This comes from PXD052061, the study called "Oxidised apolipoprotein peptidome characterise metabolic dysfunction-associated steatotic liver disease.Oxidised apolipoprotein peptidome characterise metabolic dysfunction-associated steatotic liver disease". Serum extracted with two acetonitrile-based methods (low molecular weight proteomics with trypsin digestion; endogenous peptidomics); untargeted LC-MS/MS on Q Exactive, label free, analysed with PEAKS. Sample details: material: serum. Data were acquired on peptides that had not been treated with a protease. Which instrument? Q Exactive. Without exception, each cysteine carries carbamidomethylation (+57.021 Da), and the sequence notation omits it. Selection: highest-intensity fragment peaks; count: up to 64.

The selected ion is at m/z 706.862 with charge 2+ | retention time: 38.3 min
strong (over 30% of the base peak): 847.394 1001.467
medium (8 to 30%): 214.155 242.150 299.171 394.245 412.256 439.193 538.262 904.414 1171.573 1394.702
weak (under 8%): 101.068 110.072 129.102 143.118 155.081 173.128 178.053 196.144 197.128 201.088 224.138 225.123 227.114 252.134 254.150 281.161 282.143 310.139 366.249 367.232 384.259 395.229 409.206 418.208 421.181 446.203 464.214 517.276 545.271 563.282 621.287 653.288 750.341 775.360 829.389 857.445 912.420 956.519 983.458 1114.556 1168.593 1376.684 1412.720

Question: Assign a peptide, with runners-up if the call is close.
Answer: QLGLPGPPDVPDHA
Estimated probability: 99%

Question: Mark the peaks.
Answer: 227.114 -> y2 | 439.193 -> y4 | 538.262 -> y5 | 653.288 -> y6 | 750.341 -> y7 | 847.394 -> y8 | 904.414 -> y9 | 1001.467 -> y10 | 1114.556 -> y11 | 1171.573 -> y12 | 242.150 -> b2 | 299.171 -> b3 | 412.256 -> b4 | 421.181 -> y4-H2O | 829.389 -> y8-H2O | 983.458 -> y10-H2O | 224.138 -> b2-H2O | 225.123 -> b2-NH3 | 281.161 -> b3-H2O | 282.143 -> b3-NH3 | 394.245 -> b4-H2O | 395.229 -> b4-NH3 | 857.445 -> b9-H2O | 956.519 -> b10-H2O | 1168.593 -> b12-H2O | 214.155 -> a2 | 384.259 -> a4 | 1412.720 -> prec | 155.081 -> internal PG | 197.128 -> internal VP | 252.134 -> internal PGP | 310.139 -> internal PPD | 409.206 -> internal PPDV | 464.214 -> internal PGPPD | 563.282 -> internal PGPPDV | 621.287 -> internal PPDVPD | 110.072 -> imm H

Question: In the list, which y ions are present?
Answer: y2, y4, y5, y6, y7, y8, y9, y10, y11 and y12.

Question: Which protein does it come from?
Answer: Inter-alpha-trypsin inhibitor heavy chain H4 (ITIH4, Q14624), residues 669 to 682.

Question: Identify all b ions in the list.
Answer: b2, b3 and b4.

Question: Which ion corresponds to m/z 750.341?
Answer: The peak at m/z 750.341 is the ion y7, which here means the last 7 residues (PDVPDHA), charge 1+.